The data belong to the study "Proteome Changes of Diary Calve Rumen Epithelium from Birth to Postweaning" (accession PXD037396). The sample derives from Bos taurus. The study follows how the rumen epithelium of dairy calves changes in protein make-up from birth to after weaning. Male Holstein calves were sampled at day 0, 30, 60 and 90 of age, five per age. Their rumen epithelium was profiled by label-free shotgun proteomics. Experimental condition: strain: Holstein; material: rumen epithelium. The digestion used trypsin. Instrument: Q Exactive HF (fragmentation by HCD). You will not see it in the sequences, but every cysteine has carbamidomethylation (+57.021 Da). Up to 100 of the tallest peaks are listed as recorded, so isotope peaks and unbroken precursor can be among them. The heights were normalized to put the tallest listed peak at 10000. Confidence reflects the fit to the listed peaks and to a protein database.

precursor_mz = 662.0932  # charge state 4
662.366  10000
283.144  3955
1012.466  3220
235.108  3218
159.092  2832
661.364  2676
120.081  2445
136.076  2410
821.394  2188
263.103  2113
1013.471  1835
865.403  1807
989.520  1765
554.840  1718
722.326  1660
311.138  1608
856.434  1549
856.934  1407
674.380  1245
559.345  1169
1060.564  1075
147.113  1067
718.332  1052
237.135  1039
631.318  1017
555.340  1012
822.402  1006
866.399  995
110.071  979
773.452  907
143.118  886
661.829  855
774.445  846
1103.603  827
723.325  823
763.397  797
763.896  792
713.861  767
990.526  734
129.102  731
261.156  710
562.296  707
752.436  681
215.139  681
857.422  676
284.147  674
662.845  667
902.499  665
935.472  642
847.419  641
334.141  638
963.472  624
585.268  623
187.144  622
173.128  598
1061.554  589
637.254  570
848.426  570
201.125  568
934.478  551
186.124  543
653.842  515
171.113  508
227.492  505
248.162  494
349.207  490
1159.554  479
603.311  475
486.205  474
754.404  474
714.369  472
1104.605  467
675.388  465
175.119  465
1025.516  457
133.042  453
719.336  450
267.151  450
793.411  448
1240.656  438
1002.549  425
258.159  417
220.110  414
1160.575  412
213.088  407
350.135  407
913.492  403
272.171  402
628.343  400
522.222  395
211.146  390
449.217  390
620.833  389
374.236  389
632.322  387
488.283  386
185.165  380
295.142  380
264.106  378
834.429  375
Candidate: VHPDLCVIWVDAHTDINTPLTTK (high, 99%)
Error: +4.4 ppm | Intensity explained: 28% | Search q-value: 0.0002 | Source protein: Arginase-1 (ARG1, Q2KJ64) | Protein's organism: Bos taurus | Neutral mass: 2644.344 Da | Residues whose order the peaks leave open: V1-H2, P3-D4, D11-A12, D15-I16, N17-T18, P19-L20
Fragment matches:
mz,ion
110.07,imm(H)
129.10,y1-H2O+
133.04,imm(C(cam))
147.11,y1+
159.09,imm(W)
237.14,b2+
248.16,y2+
349.21,y3+
449.22,b4+
486.21,internal PDLC
559.35,y5+
562.30,b5+
585.27,internal PDLCV
620.83,y11++
713.86,y13++
714.37,y13++ isotope
722.33,b6+
723.33,b6+ isotope
754.40,y14-H2O++
763.40,y14++
763.90,y14++ isotope
774.45,y7+
821.39,b7+
822.40,b7+ isotope
847.42,y15-H2O++
856.43,y15++
856.93,y15++ isotope
934.48,b8+
1002.55,y9+
1103.60,y10+
1104.61,y10+ isotope
1240.66,y11+